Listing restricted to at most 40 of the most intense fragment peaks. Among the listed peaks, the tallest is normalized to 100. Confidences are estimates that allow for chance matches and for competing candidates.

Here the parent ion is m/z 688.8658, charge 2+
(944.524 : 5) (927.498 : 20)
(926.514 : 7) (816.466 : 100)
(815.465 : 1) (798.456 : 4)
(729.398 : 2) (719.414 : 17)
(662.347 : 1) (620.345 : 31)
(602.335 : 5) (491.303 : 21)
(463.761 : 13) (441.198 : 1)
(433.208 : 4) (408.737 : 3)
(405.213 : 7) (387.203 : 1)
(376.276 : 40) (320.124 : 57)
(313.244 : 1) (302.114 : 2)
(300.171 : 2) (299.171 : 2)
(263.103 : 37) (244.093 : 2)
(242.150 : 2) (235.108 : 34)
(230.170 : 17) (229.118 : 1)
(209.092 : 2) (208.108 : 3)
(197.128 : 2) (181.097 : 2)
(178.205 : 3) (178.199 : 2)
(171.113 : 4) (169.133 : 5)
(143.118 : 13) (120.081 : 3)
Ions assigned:
* 376.276 = y1+
* 491.303 = y2+
* 620.345 = y3+
* 719.414 = y4+
* 816.466 = y5+
* 408.737 = y5++
* 944.524 = y6+
* 263.103 = b2+
* 320.124 = b3+
* 433.208 = b4+
* 602.335 = y3-H2O+
* 798.456 = y5-H2O+
* 926.514 = y6-H2O+
* 927.498 = y6-NH3+
* 463.761 = y6-H2O++
* 302.114 = b3-H2O+
* 235.108 = a2+
* 405.213 = a4+
* 143.118 = internal-GI-CO
* 169.133 = internal-PV-CO
* 171.113 = internal-GI
* 197.128 = internal-PV
* 229.118 = internal-VE
* 242.150 = internal-IQ
* 299.171 = internal-GIQ
* 441.198 = internal-PVED
* 120.081 = imm(F)
* 230.170 = cleaved tag
Shortlist:
#1 DFGIQPVEDK(tmt) - near certain, 99%
Modifications: a TMT 6/10/11-plex tag on K10
Chemical formula: C59[13C]4H98N13[15N]O20
Calculated monoisotopic mass: 1375.7186 Da
Backbone bonds with an ion: 8 of 9
Protein: Ataxin-7-like protein 3B (Atxn7l3b, Q3UD01)
Location: 58-67
Protein's organism: Mus musculus

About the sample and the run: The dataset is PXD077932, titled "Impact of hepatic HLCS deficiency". The sample analysed here came from Mus musculus. Sample details: run type: fraction series; material: liver; genotype: Hlcs floxed; time: 24 h fasted; tmt mix: eGFP-injected control and iCre-injected Hlcs liver knockout; fraction: 10. Digestion enzyme: trypsin. The spectra come from Orbitrap Fusion Lumos, and fragmentation was by HCD.